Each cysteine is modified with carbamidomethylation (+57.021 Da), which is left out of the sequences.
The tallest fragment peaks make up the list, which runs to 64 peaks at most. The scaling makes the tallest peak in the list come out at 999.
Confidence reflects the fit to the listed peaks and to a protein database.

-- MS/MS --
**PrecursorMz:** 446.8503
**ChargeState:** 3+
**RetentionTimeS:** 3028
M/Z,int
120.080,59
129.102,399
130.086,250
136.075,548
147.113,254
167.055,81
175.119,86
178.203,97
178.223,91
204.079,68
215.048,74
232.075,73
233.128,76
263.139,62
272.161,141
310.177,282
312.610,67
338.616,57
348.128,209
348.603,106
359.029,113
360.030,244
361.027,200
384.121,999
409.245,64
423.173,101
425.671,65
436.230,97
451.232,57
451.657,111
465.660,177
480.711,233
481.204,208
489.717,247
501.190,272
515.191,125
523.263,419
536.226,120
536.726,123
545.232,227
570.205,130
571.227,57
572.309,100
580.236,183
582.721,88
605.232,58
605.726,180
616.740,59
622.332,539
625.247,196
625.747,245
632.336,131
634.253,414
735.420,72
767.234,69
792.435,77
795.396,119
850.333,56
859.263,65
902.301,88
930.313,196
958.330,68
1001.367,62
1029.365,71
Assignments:
y1 +K 147.113
y2 +Y 310.177
y3 +V 409.245
y4 +Y 572.309
y8++ 489.717
y10++ +CE 634.253
y10+++ 423.173
b2 +AC 232.075
b5 +EPG 515.191
b7 +VD(ca) 767.234
b9 +YV 1029.365
y1-H2O 129.102
y1-NH3 130.086
y8-H2O++ 480.711
y8-NH3++ 481.204
y9-H2O++ 545.232
y10-H2O++ 625.247
a2 204.079
a9 1001.367
Y immonium 136.075
y10-H2O++ 13C 625.747
Rank 1: ACEPGVDYVYK, carrying a calcium ion in place of two protons (+37.947 Da) at an undetermined site - 90%
Measured neutral mass: 1337.529 Da

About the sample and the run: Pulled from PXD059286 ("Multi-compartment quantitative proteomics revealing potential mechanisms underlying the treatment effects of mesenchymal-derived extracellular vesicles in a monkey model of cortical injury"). The biological source of the sample is Macaca mulatta. The sample: material: depleted plasma; health: cortical injury of primary motor cortex; time: 14 days after injury (before second infusion). Protein cleavage by trypsin. Mass spectrometer: Orbitrap Fusion Lumos. Fragmentation method: HCD.